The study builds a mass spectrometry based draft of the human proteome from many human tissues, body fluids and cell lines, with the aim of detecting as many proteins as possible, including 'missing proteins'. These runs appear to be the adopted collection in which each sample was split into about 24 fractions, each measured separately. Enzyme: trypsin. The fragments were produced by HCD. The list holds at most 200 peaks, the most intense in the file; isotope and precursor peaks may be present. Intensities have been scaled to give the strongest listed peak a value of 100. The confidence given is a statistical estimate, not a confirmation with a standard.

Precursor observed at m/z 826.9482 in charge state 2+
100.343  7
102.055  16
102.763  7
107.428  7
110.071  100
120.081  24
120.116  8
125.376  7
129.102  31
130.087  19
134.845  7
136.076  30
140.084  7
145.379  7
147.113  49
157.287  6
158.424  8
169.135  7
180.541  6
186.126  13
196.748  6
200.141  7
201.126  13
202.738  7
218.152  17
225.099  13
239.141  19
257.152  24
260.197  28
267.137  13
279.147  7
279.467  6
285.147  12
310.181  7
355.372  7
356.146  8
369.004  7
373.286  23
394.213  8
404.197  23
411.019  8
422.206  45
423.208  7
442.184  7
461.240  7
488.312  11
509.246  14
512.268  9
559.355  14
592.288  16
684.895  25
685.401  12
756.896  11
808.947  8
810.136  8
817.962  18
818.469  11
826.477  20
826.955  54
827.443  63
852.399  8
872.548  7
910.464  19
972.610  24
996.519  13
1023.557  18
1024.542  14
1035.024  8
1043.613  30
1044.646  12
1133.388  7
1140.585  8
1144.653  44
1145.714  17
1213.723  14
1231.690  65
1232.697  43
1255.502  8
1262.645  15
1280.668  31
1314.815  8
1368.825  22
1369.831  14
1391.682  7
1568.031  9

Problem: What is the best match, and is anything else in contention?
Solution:
1) (ac)-ELHSTATQLAADLLK, 99%

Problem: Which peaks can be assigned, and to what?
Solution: 102.055 = Imm-E | 110.071 = Imm-H | 129.102 = y1-H2O+ | 130.087 = y1-NH3+ | 147.113 = y1+ | 225.099 = internal-HS | 257.152 = a2+ | 260.197 = y2+ | 267.137 = b2-H2O+ | 285.147 = b2+ | 373.286 = y3+ | 394.213 = a3+ | 404.197 = b3-H2O+ | 422.206 = b3+ | 423.208 = b3+ M+1 | 488.312 = y4+ | 509.246 = b4+ | 512.268 = b9++ | 559.355 = y5+ | 817.962 = prec-H2O++ | 818.469 = prec-H2O++ M+1 | 826.955 = prec++ | 1043.613 = y10+ | 1144.653 = y11+ | 1231.690 = y12+ | 1232.697 = y12+ M+1